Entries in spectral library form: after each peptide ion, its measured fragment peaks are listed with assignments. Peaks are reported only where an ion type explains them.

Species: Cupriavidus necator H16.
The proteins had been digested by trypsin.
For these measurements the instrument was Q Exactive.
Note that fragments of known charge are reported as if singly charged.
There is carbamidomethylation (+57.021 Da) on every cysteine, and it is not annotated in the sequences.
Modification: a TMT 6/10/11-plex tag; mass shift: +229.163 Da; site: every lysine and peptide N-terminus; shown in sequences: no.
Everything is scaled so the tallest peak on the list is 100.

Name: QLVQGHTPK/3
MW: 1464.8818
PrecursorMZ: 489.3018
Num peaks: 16
101.072 10 imm. Q
110.072 89 imm. H
230.172 100 cleaved tag
237.170 7 y2++
358.231 20 b1
376.278 52 y1
471.315 29 b2
473.331 72 y2
570.384 26 b3
574.378 11 y3
693.427 10 y4-H2O
698.442 19 b4
755.464 33 b5
864.529 21 a6
892.522 6 b6
993.573 7 b7
Match confidence: 99%

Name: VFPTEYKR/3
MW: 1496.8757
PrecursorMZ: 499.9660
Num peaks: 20
102.056 7 imm. E
112.088 8 imm. R-NH3
120.082 22 imm. F
136.077 23 imm. Y
158.094 6 y1-NH3
175.120 43 y1
230.172 58 cleaved tag
301.246 9 a1
329.241 17 b1
476.309 22 b2
515.352 3 y2-NH3
656.401 3 b4-H2O
662.400 3 b7++
674.412 3 b4
678.415 5 y3-NH3
695.444 14 y3
803.452 5 b5
1022.588 18 y6
1169.656 24 y7
1497.889 100 parent
Match confidence: 99%

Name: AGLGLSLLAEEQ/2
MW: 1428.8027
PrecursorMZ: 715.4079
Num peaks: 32
101.072 7 imm. Q
102.056 15 imm. E
147.077 88 y1
157.135 6 int(LA-CO)
173.093 9 int(AE-CO)
185.130 10 int(LA)
201.088 23 int(AE)
201.125 8 int(LS)
230.172 47 cleaved tag
258.110 60 y2-H2O
259.094 11 y2-NH3
276.120 17 y2
301.209 9 b1
314.173 5 int(LAE)
330.131 6 int(AEE)
358.232 10 b2
387.153 6 y3-H2O
443.320 5 a3
471.316 16 b3
528.337 26 b4
613.426 11 a5
641.421 31 b5
710.443 84 b6-H2O
728.453 89 b6
813.544 13 a7
823.528 60 b7-H2O
841.537 100 b7
926.627 7 a8
954.622 60 b8
1025.659 30 b9
1154.702 20 b10
1283.743 6 b11
Match confidence: 99%

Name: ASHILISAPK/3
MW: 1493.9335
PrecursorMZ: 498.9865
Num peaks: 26
110.072 10 imm. H
183.114 2 int(IS-H2O)
199.182 5 int(IL-CO)
201.125 2 int(IS)
227.177 2 int(IL)
230.172 23 cleaved tag
237.169 7 y2++
254.150 2 b3-H2O++
273.214 2 a1
301.209 4 b1
360.246 1 a2
376.277 21 y1
388.241 11 b2
473.331 50 y2
497.305 9 a3
507.289 3 b3-H2O
525.301 100 b3
544.368 5 y3
610.391 9 a4
631.400 17 y4
638.385 39 b4
723.475 4 a5
744.483 8 y5
751.471 15 b5
857.567 2 y6
933.576 4 b7-H2O
Match confidence: 99%

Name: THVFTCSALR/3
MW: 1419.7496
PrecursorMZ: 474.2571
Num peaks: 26
110.072 24 imm. H
112.088 6 imm. R-NH3
120.082 66 imm. F
133.044 6 imm. C(cam)
158.093 10 y1-NH3
175.120 39 y1
230.171 46 cleaved tag
234.643 23 b2++
271.178 7 y2-NH3
301.098 4 int(CSA-H2O)
303.224 6 a1
319.109 5 int(CSA)
331.219 29 b1
359.241 6 y3
440.284 18 a2
446.274 16 y4
450.268 9 b2-H2O
468.279 100 b2
539.353 13 a3
567.347 26 b3
606.304 22 y5
707.352 35 y6
714.415 4 b4
797.452 12 b5-H2O
836.407 5 y7-H2O
854.420 26 y7
Match confidence: 99%